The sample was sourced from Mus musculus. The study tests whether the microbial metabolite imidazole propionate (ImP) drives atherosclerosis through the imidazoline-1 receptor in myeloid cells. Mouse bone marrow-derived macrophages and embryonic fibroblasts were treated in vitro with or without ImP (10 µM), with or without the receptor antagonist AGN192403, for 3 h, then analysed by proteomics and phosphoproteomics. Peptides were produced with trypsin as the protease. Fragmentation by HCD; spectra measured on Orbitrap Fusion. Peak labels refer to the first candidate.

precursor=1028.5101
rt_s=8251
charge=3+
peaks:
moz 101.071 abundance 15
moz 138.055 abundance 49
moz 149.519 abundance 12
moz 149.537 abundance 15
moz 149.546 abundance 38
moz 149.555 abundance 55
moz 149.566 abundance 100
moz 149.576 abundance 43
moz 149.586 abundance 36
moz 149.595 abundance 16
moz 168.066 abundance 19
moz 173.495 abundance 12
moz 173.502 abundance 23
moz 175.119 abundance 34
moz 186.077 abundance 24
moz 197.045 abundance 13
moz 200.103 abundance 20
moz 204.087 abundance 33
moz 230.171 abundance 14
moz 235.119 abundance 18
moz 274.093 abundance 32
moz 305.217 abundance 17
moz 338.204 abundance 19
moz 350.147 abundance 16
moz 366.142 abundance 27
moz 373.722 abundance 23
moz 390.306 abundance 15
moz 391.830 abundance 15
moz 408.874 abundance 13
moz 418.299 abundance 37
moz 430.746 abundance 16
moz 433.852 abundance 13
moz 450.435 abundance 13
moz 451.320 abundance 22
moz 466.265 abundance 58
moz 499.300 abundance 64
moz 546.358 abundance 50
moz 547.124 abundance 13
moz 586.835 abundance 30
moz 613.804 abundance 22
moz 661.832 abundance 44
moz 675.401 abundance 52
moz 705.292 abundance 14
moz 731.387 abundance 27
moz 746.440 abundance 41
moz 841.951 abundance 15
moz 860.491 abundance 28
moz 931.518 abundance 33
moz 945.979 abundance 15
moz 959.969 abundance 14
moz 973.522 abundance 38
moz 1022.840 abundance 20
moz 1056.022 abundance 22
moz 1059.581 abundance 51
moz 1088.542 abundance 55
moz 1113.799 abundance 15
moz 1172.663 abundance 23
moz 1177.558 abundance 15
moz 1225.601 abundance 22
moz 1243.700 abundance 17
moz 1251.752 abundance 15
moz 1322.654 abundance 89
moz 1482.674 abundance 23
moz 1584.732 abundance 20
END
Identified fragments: 175.119 (y1), 499.300 (y4), 731.387 (y6), 973.522 (y8), 1088.542 (y9), 1225.601 (y10), 1322.654 (y11), 661.832 (y11++), 1482.674 (y12), 418.299 (b1), 546.358 (b2), 675.401 (b3), 746.440 (b4), 931.518 (b6), 1059.581 (b7), 1172.663 (b8), 1243.700 (b9), 1056.022 (b16++), 390.306 (a1), 1022.840 (precursor-NH3+++), 200.103 (internal AQ), 235.119 (internal PH), 350.147 (internal PHD), 101.071 (imm(Q)), 305.217 (intact tag)
Top hit: [TMTpro]-LQEANAQLAEQTC[Carbamidomethyl]PHDLEMTPVQR (confident)
Chemical formula: C123[13C]7H212N36[15N]2O44S2 | Precursor error: -1.7 ppm | Measured neutral mass: 3082.508 Da